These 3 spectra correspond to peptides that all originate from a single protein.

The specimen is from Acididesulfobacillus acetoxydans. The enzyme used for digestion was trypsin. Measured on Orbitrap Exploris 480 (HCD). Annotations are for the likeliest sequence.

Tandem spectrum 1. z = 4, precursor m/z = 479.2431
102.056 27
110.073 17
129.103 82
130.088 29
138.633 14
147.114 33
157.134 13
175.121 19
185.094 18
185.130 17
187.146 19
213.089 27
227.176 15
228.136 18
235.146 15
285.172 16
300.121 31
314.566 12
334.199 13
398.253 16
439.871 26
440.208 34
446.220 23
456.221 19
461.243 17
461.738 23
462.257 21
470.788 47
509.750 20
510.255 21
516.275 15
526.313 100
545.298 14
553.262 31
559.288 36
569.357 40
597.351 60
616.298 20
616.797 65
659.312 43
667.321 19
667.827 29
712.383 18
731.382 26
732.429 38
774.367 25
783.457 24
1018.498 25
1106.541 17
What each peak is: 102.056 [imm. E], 129.103 [y1-H2O+], 130.088 [y1-NH3+], 147.114 [y1+], 235.146 [b4++], 285.172 [b2+], 300.121 [int. PDS], 398.253 [b3+], 439.871 [y11+++], 440.208 [y11+++ M+1], 509.750 [y8++], 510.255 [y8++ M+1], 526.313 [b5+], 553.262 [y9++], 569.357 [a6+], 597.351 [b6+], 659.312 [y11++], 774.367 [y6-H2O+], 1018.498 [y8+]
First choice: RQLAGAPDSPEEQEKMK (prob. 0.99)

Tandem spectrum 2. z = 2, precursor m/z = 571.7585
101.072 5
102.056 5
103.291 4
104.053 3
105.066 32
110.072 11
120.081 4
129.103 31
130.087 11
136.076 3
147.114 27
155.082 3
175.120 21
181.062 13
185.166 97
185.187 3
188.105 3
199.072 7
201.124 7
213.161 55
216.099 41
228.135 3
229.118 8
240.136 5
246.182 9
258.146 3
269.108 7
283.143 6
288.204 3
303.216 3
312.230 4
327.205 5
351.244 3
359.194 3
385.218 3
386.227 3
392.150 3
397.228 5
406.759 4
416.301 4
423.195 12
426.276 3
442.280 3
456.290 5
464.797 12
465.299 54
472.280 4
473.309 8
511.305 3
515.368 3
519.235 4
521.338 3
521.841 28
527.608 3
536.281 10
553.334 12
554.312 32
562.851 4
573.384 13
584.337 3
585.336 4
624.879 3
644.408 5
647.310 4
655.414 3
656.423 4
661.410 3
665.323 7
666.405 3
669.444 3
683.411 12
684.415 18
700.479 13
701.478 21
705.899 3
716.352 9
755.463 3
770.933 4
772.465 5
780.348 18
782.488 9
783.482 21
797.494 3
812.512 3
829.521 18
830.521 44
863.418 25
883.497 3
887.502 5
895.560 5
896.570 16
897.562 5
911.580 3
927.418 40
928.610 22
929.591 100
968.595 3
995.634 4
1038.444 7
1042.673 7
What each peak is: 101.072 [imm. Q], 102.056 [imm. E], 104.053 [imm. M], 120.081 [imm. F], 129.103 [y1-H2O+], 130.087 [y1-NH3+], 147.114 [y1+], 188.105 [a2+], 199.072 [b2-NH3+], 216.099 [b2+], 258.146 [y2-H2O+], 359.194 [y3-CH4SO+], 423.195 [y3+], 472.280 [y4-CH4SO+], 519.235 [y8-H2O++], 536.281 [y4+], 647.310 [y5-H2O+], 665.323 [y5+], 716.352 [y6-CH4SO+], 780.348 [y6+], 863.418 [y7-CH4SO+], 927.418 [y7+], 1038.444 [y8-NH3+]
First choice: SQFDEIM[Oxidation]EK (prob. 0.99)

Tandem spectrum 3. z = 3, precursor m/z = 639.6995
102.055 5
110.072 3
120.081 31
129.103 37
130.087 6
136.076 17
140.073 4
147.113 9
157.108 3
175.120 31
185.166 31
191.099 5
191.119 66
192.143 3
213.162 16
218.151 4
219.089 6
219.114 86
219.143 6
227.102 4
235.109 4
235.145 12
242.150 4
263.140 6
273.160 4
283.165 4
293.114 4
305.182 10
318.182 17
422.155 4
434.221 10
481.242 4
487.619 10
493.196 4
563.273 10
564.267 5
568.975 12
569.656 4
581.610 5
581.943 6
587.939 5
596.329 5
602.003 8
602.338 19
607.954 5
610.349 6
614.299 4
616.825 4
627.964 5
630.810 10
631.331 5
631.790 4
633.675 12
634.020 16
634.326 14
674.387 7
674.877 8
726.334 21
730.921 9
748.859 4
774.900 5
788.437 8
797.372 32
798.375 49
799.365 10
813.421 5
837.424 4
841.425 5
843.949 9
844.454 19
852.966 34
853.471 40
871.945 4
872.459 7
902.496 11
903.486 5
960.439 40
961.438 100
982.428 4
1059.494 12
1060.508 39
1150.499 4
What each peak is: 102.055 [imm. E], 136.076 [imm. Y], 157.108 [y1-H2O+], 175.120 [y1+], 185.166 [a2+], 213.162 [b2+], 283.165 [y4++], 568.975 [y13+++], 602.003 [y14+++], 610.349 [y9++], 634.020 [prec-NH3+++], 674.387 [y10++], 730.921 [y11++], 788.437 [y12++], 843.949 [y13-H2O++], 844.454 [y13-NH3++], 852.966 [y13++], 853.471 [y13++ M+1], 902.496 [y14++]
First choice: LVEDLQKLRQEAYRR (prob. 0.99)
Looks chimeric with: AFVYAYEESAK/2 at m/z 639.31, with 147.113 [y1+], 218.151 [y2+], 219.114 [b2+], 305.182 [y3+], 318.182 [b3+], 563.273 [y5+], 726.334 [y6+], 797.372 [y7+], 960.439 [y8+]

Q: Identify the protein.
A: Control of competence regulator ComK, YlbF/YmcA (DEACI_0469, A0A8S0X373).

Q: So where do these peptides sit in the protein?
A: SQFDEIMEK (2-10), LVEDLQKLRQEAYRR (43-57), RQLAGAPDSPEEQEKMK (57-73).

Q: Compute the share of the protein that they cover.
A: Coverage: 40 of 116 residues, 34%.